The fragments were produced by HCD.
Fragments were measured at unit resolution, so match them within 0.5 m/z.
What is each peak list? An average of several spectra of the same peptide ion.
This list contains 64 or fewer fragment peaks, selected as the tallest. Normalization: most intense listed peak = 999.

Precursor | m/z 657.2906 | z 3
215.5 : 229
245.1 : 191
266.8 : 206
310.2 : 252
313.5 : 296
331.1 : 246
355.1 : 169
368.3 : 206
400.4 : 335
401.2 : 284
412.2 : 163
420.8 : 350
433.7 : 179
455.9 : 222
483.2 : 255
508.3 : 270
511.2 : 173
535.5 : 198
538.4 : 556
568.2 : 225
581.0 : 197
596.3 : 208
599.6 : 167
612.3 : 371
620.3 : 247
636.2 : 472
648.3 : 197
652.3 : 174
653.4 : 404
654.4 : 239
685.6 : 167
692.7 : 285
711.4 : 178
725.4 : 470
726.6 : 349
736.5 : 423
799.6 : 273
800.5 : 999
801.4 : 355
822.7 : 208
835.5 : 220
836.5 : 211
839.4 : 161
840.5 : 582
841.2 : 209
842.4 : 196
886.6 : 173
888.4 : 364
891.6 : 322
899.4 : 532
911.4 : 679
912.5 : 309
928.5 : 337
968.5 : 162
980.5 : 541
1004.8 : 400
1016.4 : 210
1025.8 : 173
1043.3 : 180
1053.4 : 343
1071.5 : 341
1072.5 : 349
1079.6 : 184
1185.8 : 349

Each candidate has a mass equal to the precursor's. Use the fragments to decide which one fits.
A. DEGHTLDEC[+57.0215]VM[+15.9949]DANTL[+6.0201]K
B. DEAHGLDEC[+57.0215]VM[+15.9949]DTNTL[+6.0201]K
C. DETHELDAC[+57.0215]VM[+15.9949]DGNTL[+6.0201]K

Select C (DETHELDAC[+57.0215]VM[+15.9949]DGNTL[+6.0201]K). Matched fragment ions of the b and y series: 4 for A, 2 for B and 14 for C.

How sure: 99%
Labelled peaks:
538.4  y5+
653.4  y6+
800.5  y7+
899.4  y8+
245.1  b2+
483.2  b4+
612.3  b5+
725.4  b6+
840.5  b7+
420.8  b7++
911.4  b8+
1071.5  b9+
736.5  b13-H2O++
801.4  y7+ 13C